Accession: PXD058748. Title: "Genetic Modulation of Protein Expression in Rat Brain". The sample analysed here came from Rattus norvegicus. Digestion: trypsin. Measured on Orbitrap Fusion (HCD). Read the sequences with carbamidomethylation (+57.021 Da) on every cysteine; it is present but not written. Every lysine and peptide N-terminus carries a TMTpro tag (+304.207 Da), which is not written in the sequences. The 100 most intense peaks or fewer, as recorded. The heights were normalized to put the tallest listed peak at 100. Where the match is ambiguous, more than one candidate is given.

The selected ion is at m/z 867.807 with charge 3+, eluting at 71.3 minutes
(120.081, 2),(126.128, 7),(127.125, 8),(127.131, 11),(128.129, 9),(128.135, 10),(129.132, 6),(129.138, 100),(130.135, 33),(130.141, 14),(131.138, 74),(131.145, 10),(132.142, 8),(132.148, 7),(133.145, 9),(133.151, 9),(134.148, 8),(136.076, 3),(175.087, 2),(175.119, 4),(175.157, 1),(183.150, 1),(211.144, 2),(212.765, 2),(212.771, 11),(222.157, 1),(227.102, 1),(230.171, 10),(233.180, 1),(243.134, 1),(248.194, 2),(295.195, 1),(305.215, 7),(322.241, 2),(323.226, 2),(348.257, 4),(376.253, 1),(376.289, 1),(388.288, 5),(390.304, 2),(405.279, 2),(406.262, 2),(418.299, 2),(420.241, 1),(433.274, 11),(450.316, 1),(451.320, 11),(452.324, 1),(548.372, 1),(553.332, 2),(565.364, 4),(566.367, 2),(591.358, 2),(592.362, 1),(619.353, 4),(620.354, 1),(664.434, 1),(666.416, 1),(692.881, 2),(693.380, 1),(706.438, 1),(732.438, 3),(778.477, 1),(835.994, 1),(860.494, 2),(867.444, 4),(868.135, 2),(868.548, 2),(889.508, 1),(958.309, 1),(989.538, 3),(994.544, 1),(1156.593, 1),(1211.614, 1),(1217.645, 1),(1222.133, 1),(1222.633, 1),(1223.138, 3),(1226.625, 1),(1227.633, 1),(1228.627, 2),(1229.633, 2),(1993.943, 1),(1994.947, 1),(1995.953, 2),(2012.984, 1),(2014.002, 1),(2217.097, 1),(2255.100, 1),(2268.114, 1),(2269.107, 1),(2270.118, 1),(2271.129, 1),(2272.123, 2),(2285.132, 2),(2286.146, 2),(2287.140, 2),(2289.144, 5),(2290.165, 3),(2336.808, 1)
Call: QWLQEIDRYASENVNK
Confidence in the match: 0.99
Other candidates: nothing close
Elemental formula: C103[13C]14H183N27[15N]4O35
Explained intensity: 76%
Cleavages seen: 11 of 15
Residues the ladder does not order: I6-D7, R8-A10, S11-E12
Interpreted peaks: 126.128: tag reporter; 127.125: tag reporter; 127.131: tag reporter; 128.129: tag reporter; 128.135: tag reporter; 129.132: tag reporter; 129.138: tag reporter; 130.135: tag reporter; 130.141: tag reporter; 131.138: tag reporter; 131.145: tag reporter; 132.142: tag reporter; 132.148: tag reporter; 133.145: tag reporter; 133.151: tag reporter; 134.148: tag reporter; 136.076: Y immonium; 305.215: tag ion; 405.279: a1; 433.274: b1; 451.320: y1; 452.324: y1 iso1; 565.364: y2; 566.367: y2 iso1; 591.358: a2; 592.362: a2 iso1; 619.353: b2; 620.354: b2 iso1; 664.434: y3; 692.881: y9++; 693.380: y9++ iso1; 732.438: b3; 778.477: y4; 860.494: b4; 889.508: y5-H2O; 989.538: b5; 994.544: y6; 1211.614: y8-NH3; 1217.645: b7